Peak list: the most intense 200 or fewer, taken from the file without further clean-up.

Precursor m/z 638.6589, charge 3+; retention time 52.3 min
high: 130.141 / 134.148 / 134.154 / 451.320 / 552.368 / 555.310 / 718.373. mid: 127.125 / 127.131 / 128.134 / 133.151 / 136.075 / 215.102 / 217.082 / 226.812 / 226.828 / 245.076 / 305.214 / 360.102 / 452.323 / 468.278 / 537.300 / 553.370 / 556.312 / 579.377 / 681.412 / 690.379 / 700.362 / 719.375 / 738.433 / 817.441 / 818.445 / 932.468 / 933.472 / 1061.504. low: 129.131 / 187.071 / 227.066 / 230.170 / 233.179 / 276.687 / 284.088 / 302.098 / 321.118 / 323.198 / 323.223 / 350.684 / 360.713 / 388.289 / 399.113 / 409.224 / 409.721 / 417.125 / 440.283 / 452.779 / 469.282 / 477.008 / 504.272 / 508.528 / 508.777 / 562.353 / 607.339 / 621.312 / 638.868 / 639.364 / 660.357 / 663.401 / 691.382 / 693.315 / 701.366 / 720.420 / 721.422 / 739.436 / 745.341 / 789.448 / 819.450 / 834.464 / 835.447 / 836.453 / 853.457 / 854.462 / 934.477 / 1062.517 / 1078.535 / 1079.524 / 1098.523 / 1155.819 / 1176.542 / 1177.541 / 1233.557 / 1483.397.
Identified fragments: 718.373 is b3, 552.368 is y2, 451.320 is y1, 555.310 is b2, 134.154 is reporter, 134.148 is reporter, 130.141 is reporter, 133.151 is reporter, 719.375 is b3 M+1, 817.441 is b4, 127.125 is reporter, 932.468 is b5, 245.076 is internal DE, 468.278 is b1, 553.370 is y2 M+1, 933.472 is b5 M+1, 690.379 is a3, 818.445 is b4 M+1, 127.131 is reporter, 738.433 is y4, 136.075 is imm Y, 452.323 is y1 M+1, 537.300 is b2-H2O, 700.362 is b3-H2O, 305.214 is intact tag, 556.312 is b2 M+1, 215.102 is internal VD, 360.102 is internal DEN[+0.9840], 128.134 is reporter, 681.412 is y3, 217.082 is internal DE-CO, 1061.504 is b6, 701.366 is b3-H2O M+1, 853.457 is y5, 720.420 is y4-H2O, 789.448 is a4, 187.071 is internal GE, 302.098 is internal EN[+0.9840]G, 691.382 is a3 M+1, 440.283 is a1, 129.131 is reporter, 739.436 is y4 M+1, 284.088 is internal EN[+0.9840]G-H2O, 469.282 is b1 M+1, 227.066 is internal DE-H2O, 1176.542 is b7, 417.125 is internal DEN[+0.9840]G, 1177.541 is b7 M+1, 276.687 is y2++, 835.447 is y5-H2O, 663.401 is y3-H2O, 721.422 is y4-H2O M+1, 1079.524 is y7-H2O, 1233.557 is b8, 360.713 is y4-H2O++, 854.462 is y5 M+1, 934.477 is b5 M+2, 819.450 is b4 M+2, 836.453 is y5-H2O M+1
Candidate: [+304.2071]-YSYVDEN[+0.9840]GETK[+304.2071] (confidence 0.99)
Modified residues: a TMTpro tag on the N-terminus, deamidation on N7 and a TMTpro tag on K11
Molecular formula: C72[13C]14H130N14[15N]4O30
Intensity explained: 86%
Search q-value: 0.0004

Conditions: The peptides come from proteins digested with trypsin. The experiment used Orbitrap Fusion Lumos as its mass spectrometer.